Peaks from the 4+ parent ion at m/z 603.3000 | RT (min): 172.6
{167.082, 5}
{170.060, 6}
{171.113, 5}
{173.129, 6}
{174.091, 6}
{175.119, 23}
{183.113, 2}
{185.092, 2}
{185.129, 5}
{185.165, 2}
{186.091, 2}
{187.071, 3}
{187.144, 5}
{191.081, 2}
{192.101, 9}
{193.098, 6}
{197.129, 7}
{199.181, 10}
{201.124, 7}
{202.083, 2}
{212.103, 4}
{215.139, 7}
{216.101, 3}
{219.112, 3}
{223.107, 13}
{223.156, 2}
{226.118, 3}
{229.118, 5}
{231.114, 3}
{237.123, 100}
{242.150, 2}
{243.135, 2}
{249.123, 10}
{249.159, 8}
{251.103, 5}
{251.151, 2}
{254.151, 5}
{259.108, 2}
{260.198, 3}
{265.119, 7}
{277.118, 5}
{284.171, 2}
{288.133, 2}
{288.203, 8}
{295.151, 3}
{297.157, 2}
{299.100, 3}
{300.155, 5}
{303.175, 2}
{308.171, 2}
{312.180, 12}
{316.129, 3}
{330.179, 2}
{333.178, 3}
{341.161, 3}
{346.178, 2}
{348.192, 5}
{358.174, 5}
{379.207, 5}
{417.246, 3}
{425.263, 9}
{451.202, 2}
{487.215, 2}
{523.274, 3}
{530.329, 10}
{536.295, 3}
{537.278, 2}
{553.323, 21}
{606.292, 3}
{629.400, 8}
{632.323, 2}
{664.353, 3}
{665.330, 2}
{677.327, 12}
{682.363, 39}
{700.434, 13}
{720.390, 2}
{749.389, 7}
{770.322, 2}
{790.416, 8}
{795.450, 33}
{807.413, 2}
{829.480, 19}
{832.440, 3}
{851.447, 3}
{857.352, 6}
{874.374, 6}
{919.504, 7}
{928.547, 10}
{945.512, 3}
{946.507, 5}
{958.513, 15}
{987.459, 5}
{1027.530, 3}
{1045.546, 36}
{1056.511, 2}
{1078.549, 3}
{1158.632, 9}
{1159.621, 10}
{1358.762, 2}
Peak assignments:
- 175.119: y1 +R
- 312.180: y2 +H
- 425.263: y3 +I
- 553.323: y4 +Q
- 682.363: y5 +E
- 795.450: y6 +L
- 958.513: y7 +Y
- 1045.546: y8 +S
- 523.274: y8(2+)
- 1158.632: y9 +I
- 1358.762: y11 +SL
- 265.119: b2 +TY
- 451.202: b3 +W
- 295.151: y2-NH3
- 536.295: y4-NH3
- 664.353: y5-H2O
- 665.330: y5-NH3
- 1027.530: y8-H2O
- 237.123: a2
- 173.129: int. SL-CO
- 183.113: int. SL-H2O
- 201.124: int. SL
- 202.083: int. NS
- 215.139: int. LE-CO
- 223.107: int. SY-CO
- 223.156: int. IH-CO
- 242.150: int. QI
- 243.135: int. LE
- 251.103: int. SY
- 251.151: int. IH
- 288.133: int. WE-CO
- 316.129: int. WE
- 330.179: int. KNS
- 358.174: int. DNK
- 379.207: int. QIH
- 487.215: int. EDNK
Possible identities:
1) TYWEDNKNSLISYLEQIHR isolated at M+1 (tentative, 45%)
2) TYWEDN[Deamidated]KNSLISYLEQIHR (speculative, 20%)
3) TYWEDNKN[Deamidated]SLISYLEQIHR (speculative, 20%)

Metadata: The sample was prepared from Homo sapiens. Conditions of this sample: material: colon mucosa biopsy (sigmoid); clinical group: healthy control; method: nanoLC C18, Q Exactive Plus, positive DDA, label-free. Proteolysis was carried out with trypsin. Ions fragmented via HCD.